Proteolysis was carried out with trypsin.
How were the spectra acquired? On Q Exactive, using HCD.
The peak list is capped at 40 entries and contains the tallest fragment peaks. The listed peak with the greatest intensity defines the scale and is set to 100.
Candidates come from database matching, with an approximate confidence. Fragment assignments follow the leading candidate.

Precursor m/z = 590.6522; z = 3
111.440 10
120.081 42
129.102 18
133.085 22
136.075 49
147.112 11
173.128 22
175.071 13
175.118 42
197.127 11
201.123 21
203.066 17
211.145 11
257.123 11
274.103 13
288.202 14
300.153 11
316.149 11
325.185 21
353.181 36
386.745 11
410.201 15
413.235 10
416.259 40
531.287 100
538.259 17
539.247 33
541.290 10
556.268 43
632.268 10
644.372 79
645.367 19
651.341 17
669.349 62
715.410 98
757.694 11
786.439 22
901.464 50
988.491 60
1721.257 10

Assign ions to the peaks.
175.118 y1
288.202 y2
416.259 y3
531.287 y4
644.372 y5
715.410 y6
786.439 y7
901.464 y8
988.491 y9
257.123 b3
556.268 b6
669.349 b7
353.181 b4-NH3
410.201 b5-NH3
538.259 b6-H2O
539.247 b6-NH3
651.341 b7-H2O
173.128 int(LS-CO)
175.071 int(SD-CO)
201.123 int(LS)
203.066 int(SD)
274.103 int(SDA)
300.153 int(IGE)
316.149 int(LSD)
413.235 int(IGEI)

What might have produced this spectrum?
  QGAIGEILSDAAIDQIR, 99%

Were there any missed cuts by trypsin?
The peptide contains none.

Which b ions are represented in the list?
b3, b6 and b7.